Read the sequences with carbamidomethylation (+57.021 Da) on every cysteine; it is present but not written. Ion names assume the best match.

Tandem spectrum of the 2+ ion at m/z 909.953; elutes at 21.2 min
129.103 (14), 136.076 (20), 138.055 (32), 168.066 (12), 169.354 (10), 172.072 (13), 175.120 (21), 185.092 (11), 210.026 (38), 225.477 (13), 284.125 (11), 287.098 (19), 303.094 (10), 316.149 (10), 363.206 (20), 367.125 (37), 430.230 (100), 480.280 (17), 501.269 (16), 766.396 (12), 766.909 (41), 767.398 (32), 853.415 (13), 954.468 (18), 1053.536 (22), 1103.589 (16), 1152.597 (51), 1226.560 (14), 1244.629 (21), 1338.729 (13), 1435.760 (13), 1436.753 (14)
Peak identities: 129.103 -> y(1)-H2O; 172.072 -> b(1); 185.092 -> PS internal; 284.125 -> PGE internal; 287.098 -> b(2); 316.149 -> y(3)-NH3; 367.125 -> b(3)-NH3; 430.230 -> y(4); 480.280 -> PPSVV internal; 501.269 -> y(5); 766.396 -> y(7); 766.909 -> y(15)++; 853.415 -> y(8); 954.468 -> y(9); 1053.536 -> b(10); 1152.597 -> y(11); 1435.760 -> y(14); 1436.753 -> y(14) M+1
Proposed sequence: [Carbamyl]-QDPPSVVVTSHQAPGEK
Confidence: likely
Measured neutral mass: 1817.891 Da

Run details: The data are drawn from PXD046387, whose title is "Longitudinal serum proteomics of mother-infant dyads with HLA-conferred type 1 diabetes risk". The biological material was derived from Homo sapiens. Conditions of this sample: material: serum; clinical group: HLA-conferred type 1 diabetes risk. Digestion was done with trypsin. Acquisition details: instrument Q Exactive HF, fragmentation HCD.